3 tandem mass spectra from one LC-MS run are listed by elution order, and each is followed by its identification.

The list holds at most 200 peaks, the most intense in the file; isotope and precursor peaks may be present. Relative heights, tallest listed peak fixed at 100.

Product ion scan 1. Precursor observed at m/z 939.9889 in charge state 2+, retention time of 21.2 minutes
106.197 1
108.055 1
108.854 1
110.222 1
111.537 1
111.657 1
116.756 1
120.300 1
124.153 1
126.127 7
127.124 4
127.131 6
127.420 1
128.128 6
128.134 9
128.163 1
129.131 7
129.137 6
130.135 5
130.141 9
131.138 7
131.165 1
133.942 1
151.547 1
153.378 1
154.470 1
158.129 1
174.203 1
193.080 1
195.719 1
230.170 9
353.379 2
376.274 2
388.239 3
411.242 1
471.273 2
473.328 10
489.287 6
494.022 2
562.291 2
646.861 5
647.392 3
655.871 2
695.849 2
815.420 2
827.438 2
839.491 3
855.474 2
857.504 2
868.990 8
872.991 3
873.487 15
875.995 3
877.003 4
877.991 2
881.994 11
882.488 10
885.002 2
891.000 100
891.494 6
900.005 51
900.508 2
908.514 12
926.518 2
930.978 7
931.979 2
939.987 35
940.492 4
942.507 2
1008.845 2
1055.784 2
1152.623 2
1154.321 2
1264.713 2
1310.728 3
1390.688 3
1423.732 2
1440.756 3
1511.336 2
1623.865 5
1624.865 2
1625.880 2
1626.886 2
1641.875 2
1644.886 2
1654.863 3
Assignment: (+229.16)-GTTPPRS(+79.97)PESSPK(+229.16) (confidence 95%)
Labelled peaks: [(891.000, "p-H3PO4++"), (939.987, "p++"), (873.487, "y6+"), (908.514, "b7-H3PO4+"), (473.328, "y2+"), (230.170, "intact tag"), (130.141, "tag reporter"), (128.134, "tag reporter"), (129.131, "tag reporter"), (126.127, "tag reporter"), (930.978, "p-H2O++"), (131.138, "tag reporter"), (489.287, "b3+"), (127.131, "tag reporter"), (891.494, "p-H3PO4++ M+1"), (129.137, "tag reporter"), (128.128, "tag reporter"), (130.135, "tag reporter"), (646.861, "y10-H3PO4++"), (940.492, "p++ M+1"), (127.124, "tag reporter"), (647.392, "y4+"), (839.491, "b6+"), (1390.688, "y10+"), (388.239, "b2+"), (855.474, "y6-H2O+"), (471.273, "b3-H2O+"), (942.507, "y7-H3PO4+"), (376.274, "y1+"), (695.849, "y10++"), (411.242, "b6-H2O++")]

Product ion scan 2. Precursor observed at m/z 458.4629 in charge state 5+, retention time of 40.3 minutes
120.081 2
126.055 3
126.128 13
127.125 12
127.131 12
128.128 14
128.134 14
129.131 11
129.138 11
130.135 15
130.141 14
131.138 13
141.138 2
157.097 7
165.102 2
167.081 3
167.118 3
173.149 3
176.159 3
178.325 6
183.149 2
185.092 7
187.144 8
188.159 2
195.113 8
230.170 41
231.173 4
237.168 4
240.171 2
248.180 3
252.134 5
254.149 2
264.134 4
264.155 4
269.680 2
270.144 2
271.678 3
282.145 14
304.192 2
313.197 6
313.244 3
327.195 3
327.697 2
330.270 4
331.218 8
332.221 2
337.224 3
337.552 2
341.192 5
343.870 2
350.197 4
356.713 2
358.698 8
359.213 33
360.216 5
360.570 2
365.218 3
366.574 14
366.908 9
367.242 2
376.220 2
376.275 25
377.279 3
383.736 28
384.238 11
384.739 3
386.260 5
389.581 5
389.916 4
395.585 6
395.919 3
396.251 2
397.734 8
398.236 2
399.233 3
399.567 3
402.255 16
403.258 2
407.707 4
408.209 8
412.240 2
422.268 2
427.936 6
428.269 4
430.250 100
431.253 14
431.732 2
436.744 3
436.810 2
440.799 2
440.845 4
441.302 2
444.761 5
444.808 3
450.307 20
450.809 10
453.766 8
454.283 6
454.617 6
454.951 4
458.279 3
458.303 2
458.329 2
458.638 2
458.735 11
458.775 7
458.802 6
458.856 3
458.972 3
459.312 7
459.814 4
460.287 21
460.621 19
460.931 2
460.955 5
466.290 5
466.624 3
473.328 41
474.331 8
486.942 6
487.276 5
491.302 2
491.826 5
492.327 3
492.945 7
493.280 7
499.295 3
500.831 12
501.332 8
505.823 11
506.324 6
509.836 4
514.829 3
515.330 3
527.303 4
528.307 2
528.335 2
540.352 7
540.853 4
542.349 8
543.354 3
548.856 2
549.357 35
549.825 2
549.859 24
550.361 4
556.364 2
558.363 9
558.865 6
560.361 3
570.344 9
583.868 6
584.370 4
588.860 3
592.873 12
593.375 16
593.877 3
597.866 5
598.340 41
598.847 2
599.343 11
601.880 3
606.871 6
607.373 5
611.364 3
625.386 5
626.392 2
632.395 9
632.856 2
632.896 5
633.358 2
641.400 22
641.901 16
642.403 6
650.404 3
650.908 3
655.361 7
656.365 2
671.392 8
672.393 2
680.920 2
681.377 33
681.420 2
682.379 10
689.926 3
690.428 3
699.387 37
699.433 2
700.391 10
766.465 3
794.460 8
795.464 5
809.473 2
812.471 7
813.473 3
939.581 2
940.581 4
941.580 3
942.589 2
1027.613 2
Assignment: (+229.16)-EAPATLPPSPTK(+229.16)S(+79.97)PK(+229.16) (confidence 98%)
Labelled peaks: [(430.250, "b2+"), (473.328, "y2+"), (598.340, "b4+"), (230.170, "intact tag"), (699.387, "b5+"), (549.357, "y6-H3PO4++"), (359.213, "b1+"), (681.377, "b5-H2O+"), (376.275, "y1+"), (549.859, "y6-H3PO4++ M+1"), (641.400, "y8-H3PO4++"), (450.307, "y4-H3PO4++"), (593.375, "y7-H3PO4++ M+1"), (641.901, "y8-H3PO4++ M+1"), (402.255, "a2+"), (130.135, "tag reporter"), (431.253, "b2+ M+1"), (128.128, "tag reporter"), (130.141, "tag reporter"), (282.145, "internal-PPS"), (128.134, "tag reporter"), (131.138, "tag reporter"), (126.128, "tag reporter"), (592.873, "y7-H3PO4++"), (500.831, "y5-H3PO4++"), (127.125, "tag reporter"), (127.131, "tag reporter"), (129.138, "tag reporter"), (129.131, "tag reporter"), (599.343, "b4+ M+1"), (682.379, "b5-H2O+ M+1"), (700.391, "b5+ M+1"), (450.809, "y4-H3PO4++ M+1"), (570.344, "a4+"), (474.331, "y2+ M+1"), (794.460, "b6-H2O+"), (671.392, "a5+"), (542.349, "y3-H3PO4+"), (331.218, "a1+"), (195.113, "internal-PP"), (501.332, "y5-H3PO4++ M+1"), (812.471, "b6+"), (492.945, "y9+++"), (459.312, "internal-TK(+229.16)"), (185.092, "internal-PS"), (493.280, "y9+++ M+1"), (157.097, "internal-PS-CO"), (642.403, "y8-H3PO4++ M+2"), (360.216, "b1+ M+1"), (795.464, "b6-H2O+ M+1"), (252.134, "internal-PAT-H2O"), (264.134, "internal-PPS-H2O"), (231.173, "intact tag M+1"), (527.303, "b3+"), (237.168, "y2++"), (550.361, "y6-H3PO4++ M+2"), (377.279, "y1+ M+1"), (399.233, "y6+++"), (167.081, "internal-PS-H2O"), (271.678, "y3-H3PO4++"), (813.473, "b6+ M+1"), (689.926, "y9-H3PO4++"), (593.877, "y7-H3PO4++ M+2"), (543.354, "y3-H3PO4+ M+1"), (399.567, "y6+++ M+1"), (499.295, "y4++"), (690.428, "y9-H3PO4++ M+1"), (167.118, "internal-PP-CO"), (403.258, "a2+ M+1"), (441.302, "internal-TK(+229.16)-H2O"), (672.393, "a5+ M+1"), (632.856, "y7-H2O++"), (633.358, "y7-H2O++ M+1"), (556.364, "internal-PTK(+229.16)"), (332.221, "a1+ M+1"), (549.825, "y5++"), (528.307, "b3+ M+1"), (270.144, "internal-PAT"), (412.240, "b2-H2O+")]

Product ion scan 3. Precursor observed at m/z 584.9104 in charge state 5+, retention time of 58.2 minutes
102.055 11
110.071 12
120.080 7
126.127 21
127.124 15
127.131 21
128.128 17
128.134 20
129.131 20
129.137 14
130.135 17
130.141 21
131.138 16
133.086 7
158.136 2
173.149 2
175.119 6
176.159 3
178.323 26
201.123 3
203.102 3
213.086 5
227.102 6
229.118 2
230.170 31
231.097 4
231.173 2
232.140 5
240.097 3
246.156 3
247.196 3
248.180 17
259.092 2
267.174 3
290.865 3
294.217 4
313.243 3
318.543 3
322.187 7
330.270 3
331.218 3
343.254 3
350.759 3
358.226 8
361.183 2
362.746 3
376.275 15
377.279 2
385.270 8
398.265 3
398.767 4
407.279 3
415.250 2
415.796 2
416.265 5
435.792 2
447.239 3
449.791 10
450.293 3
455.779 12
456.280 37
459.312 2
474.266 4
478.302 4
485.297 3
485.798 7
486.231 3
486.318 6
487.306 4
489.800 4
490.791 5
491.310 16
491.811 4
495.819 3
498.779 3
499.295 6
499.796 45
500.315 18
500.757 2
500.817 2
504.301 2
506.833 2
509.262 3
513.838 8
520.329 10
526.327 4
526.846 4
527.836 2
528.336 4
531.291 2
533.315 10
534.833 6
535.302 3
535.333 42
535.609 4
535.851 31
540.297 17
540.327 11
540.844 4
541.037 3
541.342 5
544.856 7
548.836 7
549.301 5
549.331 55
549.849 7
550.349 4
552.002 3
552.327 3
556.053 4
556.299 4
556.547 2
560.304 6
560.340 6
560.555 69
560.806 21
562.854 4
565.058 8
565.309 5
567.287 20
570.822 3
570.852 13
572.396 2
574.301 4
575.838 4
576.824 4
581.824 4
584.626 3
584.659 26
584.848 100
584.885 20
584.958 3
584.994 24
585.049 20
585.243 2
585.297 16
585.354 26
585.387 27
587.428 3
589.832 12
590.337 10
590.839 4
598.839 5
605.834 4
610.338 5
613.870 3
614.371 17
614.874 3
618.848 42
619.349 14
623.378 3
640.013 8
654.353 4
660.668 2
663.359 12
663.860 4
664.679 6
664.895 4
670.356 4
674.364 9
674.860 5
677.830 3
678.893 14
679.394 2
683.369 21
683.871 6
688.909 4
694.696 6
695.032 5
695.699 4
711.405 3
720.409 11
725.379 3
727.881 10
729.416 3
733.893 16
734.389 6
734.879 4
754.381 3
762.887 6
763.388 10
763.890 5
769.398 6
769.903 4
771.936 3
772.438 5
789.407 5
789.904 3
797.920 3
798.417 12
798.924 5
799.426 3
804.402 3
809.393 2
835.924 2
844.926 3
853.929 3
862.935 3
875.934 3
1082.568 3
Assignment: (+229.16)-K(+229.16)LS(+79.97)ETVEETEGNSFK(+229.16)LEGR (confidence 99%)
Labelled peaks: [(618.848, "y9++"), (230.170, "intact tag"), (130.141, "tag reporter"), (126.127, "tag reporter"), (683.369, "y10++"), (127.131, "tag reporter"), (129.131, "tag reporter"), (128.134, "tag reporter"), (500.315, "b5-H3PO4++"), (128.128, "tag reporter"), (130.135, "tag reporter"), (540.297, "b5-H2O++"), (614.371, "b7-H3PO4++"), (733.893, "y11++"), (131.138, "tag reporter"), (127.124, "tag reporter"), (619.349, "y9++ M+1"), (678.893, "b8-H3PO4++"), (129.137, "tag reporter"), (798.417, "y12++"), (663.359, "b7++"), (589.832, "b6-H2O++"), (102.055, "E immonium"), (590.337, "b6-H2O++ M+1"), (449.791, "b4-H3PO4++"), (727.881, "b8++"), (533.315, "y7++"), (674.364, "y10-H2O++"), (385.270, "b3-H3PO4++"), (549.849, "b6-H3PO4++"), (120.080, "F immonium"), (175.119, "y1+"), (683.871, "y10++ M+1"), (734.389, "y11++ M+1"), (769.398, "b9-H2O++"), (232.140, "y2+"), (798.924, "y12++ M+1"), (674.860, "y10-H2O++ M+1"), (549.301, "b5++"), (789.407, "y12-H2O++"), (416.265, "y5++"), (565.309, "p-H3PO4^5"), (598.839, "b6++"), (610.338, "y9-NH3++"), (489.800, "y6++"), (474.266, "y4+"), (581.824, "y8-NH3++"), (550.349, "b6-H3PO4++ M+1"), (769.903, "b9-H2O++ M+1"), (590.839, "b6-H2O++ M+2"), (654.353, "b7-H2O++"), (663.860, "b7++ M+1"), (294.217, "b1++"), (614.874, "b7-H3PO4++ M+1"), (799.426, "y12++ M+2"), (853.929, "y13-H2O++"), (862.935, "y13++"), (450.293, "b4-H3PO4++ M+1"), (350.759, "b2++"), (789.904, "y12-H2O++ M+1"), (725.379, "y11-NH3++"), (587.428, "b1+"), (729.416, "b9-H3PO4++"), (498.779, "b4++"), (361.183, "y3+"), (231.173, "intact tag M+1"), (679.394, "b8-H3PO4++ M+1"), (500.817, "b5-H3PO4++ M+1")]

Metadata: This sample is of Mus musculus origin. The peptides come from proteins digested with trypsin. MS/MS acquired on Orbitrap Fusion Lumos.